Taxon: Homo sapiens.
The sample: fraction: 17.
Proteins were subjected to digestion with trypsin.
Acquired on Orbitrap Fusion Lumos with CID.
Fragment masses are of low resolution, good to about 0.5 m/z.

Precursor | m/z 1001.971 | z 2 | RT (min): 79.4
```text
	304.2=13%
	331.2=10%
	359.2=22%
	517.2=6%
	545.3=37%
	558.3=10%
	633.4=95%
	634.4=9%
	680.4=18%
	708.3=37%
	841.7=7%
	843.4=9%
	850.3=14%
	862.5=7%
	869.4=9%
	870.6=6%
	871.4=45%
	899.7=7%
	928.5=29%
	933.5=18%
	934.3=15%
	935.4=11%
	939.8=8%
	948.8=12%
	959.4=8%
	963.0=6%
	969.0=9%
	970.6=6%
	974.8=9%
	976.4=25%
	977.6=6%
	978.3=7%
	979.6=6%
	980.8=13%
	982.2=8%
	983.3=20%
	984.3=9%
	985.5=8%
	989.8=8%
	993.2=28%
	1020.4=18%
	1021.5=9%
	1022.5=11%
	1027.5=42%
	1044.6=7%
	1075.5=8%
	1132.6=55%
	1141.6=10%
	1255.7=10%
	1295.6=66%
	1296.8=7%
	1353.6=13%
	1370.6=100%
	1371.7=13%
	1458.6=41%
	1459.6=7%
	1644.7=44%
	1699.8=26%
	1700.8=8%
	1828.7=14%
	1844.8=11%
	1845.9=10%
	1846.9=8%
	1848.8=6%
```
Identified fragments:
| m/z | ion |
|---|---|
| 1370.6 | b9 |
| 633.4 | y5 |
| 1295.6 | y11 |
| 1132.6 | y10 |
| 871.4 | b4 |
| 1644.7 | y13 |
| 1027.5 | b6 |
| 1458.6 | y12 |
| 708.3 | b3 |
| 545.3 | b2 |
| 928.5 | b5 |
| 993.2 | precursor-H2O++ |
| 1699.8 | b12 |
| 976.4 | y8 |
| 359.2 | b1 |
| 680.4 | a3 |
| 1828.7 | b13 |
| 1371.7 | b9 M+1 |
| 304.2 | y2 |
| 1353.6 | b9-NH3 |
| 1255.7 | b8 |
| 1141.6 | b7 |
| 331.2 | a1 |
| 634.4 | y5 M+1 |
| 843.4 | a4 |
| 1075.5 | y9 |
| 1700.8 | b12 M+1 |
| 959.4 | y8-NH3 |
| 1296.8 | y11 M+1 |
| 862.5 | y7 |
| 1459.6 | y12 M+1 |
| 517.2 | a2 |
| 977.6 | y8 M+1 |
Top hit: [TMT6plex]-EWYYGVNNDSLEER
Est. probability: 99%
Other candidates: -
Calculated monoisotopic mass: 2001.9271 Da
Intensity explained: 74%
Bond coverage: 11 of 13
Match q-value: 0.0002
Protein: Protein kintoun (DNAAF2, Q9NVR5)